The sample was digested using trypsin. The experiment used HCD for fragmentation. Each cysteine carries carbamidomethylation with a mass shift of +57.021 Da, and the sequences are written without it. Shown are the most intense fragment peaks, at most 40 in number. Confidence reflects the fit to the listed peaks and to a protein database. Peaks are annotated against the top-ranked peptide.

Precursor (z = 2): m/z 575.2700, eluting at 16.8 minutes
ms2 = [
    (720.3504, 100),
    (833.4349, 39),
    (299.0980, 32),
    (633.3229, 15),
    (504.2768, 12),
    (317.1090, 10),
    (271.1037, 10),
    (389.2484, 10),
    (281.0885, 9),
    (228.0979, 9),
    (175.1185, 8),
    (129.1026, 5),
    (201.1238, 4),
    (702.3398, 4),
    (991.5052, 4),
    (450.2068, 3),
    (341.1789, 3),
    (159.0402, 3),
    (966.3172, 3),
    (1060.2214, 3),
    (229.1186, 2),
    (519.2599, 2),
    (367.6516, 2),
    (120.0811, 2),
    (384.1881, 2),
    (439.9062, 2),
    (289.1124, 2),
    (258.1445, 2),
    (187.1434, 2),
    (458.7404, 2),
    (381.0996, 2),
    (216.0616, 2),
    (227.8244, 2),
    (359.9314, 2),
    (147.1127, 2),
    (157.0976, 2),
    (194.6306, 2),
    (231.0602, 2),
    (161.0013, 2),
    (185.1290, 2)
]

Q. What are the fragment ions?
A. y_1 175.1185, y_3 389.2484, y_4 504.2768, y_5 633.3229, y_6 720.3504, y_7 833.4349, y_9 991.5052, b_1 159.0402, b_2 216.0616, b_3 317.1090, y_6-H2O 702.3398, y_8-H2O²⁺ 458.7404, b_3-H2O 299.0980, a_3 289.1124, internal IS 201.1238

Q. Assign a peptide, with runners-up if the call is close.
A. (carb)-DGTISEDTIR (confident)

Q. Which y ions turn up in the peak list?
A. y1, y3, y4, y5, y6, y7 and y9.

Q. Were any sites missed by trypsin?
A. Zero.

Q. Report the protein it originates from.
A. Tumor susceptibility gene 101 protein (TSG101, Q99816), residues 218 to 227.

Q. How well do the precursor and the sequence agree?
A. Calc. m/z 575.2727, error -4.8 ppm.